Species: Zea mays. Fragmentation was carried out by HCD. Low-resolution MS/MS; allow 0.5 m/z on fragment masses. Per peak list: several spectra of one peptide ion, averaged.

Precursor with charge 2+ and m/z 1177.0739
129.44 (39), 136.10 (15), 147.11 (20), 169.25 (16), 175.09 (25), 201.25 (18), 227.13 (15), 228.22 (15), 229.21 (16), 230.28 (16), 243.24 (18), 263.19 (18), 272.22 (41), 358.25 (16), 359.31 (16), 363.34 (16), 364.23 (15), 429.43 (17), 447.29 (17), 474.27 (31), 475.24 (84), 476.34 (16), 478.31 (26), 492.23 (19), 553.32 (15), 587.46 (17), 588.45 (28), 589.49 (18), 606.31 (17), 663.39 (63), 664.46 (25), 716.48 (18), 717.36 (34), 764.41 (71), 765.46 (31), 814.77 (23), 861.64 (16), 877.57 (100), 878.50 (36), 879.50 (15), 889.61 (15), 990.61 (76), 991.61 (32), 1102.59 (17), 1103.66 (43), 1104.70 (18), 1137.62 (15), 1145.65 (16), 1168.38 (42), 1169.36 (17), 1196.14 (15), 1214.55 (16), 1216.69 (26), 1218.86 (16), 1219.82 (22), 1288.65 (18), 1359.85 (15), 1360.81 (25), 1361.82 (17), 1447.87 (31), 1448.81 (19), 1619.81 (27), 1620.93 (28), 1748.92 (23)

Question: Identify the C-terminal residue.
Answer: The residue is lysine (K).

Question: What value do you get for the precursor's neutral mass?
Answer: 2352.133 Da, from (m/z − 1.00728) × 2.

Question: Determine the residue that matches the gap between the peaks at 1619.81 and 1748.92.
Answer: A residue mass of 129.04, that of glutamate (E), matches the observed gap of 129.11.

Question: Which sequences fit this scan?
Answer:
- QTFDLEGDSGSLIILTGQDSEK (0.99)

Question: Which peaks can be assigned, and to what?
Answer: 147.11 is y1, 363.34 is y3, 474.27 is b4-H2O, 475.24 is b4-NH3, 476.34 is b4-NH3 13C, 478.31 is y4, 492.23 is b4, 587.46 is b5-H2O, 588.45 is b5-NH3 or y5-H2O, 606.31 is y5, 663.39 is y6, 664.46 is y6 13C, 716.48 is b6-H2O, 717.36 is b6-NH3, 764.41 is y7, 765.46 is y7 13C, 877.57 is y8, 878.50 is y8 13C, 990.61 is y9, 991.61 is y9 13C, 1103.66 is y10, 1104.70 is y10 13C, 1137.62 is b11, 1168.38 is parent-H2O++, 1216.69 is y11, 1360.81 is y13, 1361.82 is y13 13C, 1447.87 is y14, 1448.81 is y14 13C, 1619.81 is y16, 1620.93 is y16 13C, 1748.92 is y17

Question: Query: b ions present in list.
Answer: b4 and b11.

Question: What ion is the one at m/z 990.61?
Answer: The identity of the m/z 990.61 peak is y9: the last 9 residues (ILTGQDSEK), charge 1+.

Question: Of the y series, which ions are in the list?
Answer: y1, y3, y4, y5, y6, y7, y8, y9, y10, y11, y13, y14, y16 and y17.